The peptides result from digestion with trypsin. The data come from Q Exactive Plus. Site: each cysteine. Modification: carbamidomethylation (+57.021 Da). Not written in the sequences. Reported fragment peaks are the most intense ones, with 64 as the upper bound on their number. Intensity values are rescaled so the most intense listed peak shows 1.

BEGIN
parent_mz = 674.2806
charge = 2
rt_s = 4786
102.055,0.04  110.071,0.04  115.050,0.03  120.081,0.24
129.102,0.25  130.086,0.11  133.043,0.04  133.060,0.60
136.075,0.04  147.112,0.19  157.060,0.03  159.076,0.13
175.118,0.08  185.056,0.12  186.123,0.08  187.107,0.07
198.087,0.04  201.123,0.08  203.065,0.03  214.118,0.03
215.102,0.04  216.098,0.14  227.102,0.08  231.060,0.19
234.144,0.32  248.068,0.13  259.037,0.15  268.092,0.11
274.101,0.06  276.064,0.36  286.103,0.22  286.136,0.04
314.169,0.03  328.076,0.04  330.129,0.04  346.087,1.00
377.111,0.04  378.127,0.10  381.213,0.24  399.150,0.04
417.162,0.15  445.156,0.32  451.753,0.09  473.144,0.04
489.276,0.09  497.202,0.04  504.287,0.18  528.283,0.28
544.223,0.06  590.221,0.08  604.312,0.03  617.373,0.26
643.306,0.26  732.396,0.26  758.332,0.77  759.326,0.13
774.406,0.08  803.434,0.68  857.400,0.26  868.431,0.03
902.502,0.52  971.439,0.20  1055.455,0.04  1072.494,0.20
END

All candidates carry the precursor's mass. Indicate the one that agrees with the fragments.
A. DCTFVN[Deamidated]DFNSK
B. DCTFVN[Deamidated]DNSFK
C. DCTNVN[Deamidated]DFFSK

Candidate C: DCTNVN[Deamidated]DFFSK. Series b and y, matched ions: 6 for A, 6 for B and 12 for C.

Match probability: 99%
Labelled peaks: 120.081 (immonium F), 129.102 (y1-H2O+), 130.086 (y1-NH3+), 133.043 (immonium C(cam)), 147.112 (y1+), 234.144 (y2+), 248.068 (a2+), 276.064 (b2+), 330.129 (VN[Deamidated]D internal), 377.111 (b3+), 378.127 (N[Deamidated]DF internal), 381.213 (y3+), 473.144 (b4-H2O+), 497.202 (DFFS internal), 528.283 (y4+), 590.221 (b5+), 643.306 (y5+), 758.332 (y6+), 857.400 (y7+), 971.439 (y8+), 1055.455 (y9-NH3+), 1072.494 (y9+)